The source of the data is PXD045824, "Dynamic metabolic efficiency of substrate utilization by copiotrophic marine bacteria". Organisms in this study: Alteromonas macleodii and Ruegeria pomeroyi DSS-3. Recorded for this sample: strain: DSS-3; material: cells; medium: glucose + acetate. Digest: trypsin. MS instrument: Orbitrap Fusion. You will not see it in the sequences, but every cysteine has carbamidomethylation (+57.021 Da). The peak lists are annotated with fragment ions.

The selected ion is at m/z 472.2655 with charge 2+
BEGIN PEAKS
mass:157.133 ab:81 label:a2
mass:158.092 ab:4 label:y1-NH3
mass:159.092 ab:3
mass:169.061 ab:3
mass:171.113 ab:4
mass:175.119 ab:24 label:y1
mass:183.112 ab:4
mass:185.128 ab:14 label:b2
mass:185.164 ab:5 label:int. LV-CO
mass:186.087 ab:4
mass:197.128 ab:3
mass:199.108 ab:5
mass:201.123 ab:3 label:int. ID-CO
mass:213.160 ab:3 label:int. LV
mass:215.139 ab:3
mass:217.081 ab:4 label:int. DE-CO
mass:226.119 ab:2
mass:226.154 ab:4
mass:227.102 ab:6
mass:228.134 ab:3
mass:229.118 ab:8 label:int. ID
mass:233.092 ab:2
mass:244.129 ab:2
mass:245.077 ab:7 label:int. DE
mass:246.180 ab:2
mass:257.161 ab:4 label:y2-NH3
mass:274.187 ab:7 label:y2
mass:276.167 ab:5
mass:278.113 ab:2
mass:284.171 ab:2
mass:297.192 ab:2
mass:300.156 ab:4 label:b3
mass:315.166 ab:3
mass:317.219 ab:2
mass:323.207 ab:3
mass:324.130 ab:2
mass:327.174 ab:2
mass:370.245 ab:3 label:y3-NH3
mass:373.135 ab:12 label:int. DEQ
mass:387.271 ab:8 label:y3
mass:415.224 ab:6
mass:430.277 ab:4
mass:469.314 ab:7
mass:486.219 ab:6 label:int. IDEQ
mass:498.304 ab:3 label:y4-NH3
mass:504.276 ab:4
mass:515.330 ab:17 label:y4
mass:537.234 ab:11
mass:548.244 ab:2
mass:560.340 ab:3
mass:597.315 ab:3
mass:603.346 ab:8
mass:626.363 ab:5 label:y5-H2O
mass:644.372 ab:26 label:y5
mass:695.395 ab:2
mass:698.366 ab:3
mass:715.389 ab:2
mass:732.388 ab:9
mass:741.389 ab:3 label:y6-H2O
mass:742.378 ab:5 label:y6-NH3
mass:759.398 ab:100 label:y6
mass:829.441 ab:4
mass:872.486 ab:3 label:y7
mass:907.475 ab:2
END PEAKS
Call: AIDEQLVR 99%
Backbone bonds with an ion: 7 of 7; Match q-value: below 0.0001; From protein: GTPase HflX (hflX, Q5LRP5); Protein positions: 172-179; Observed mass: 942.516 Da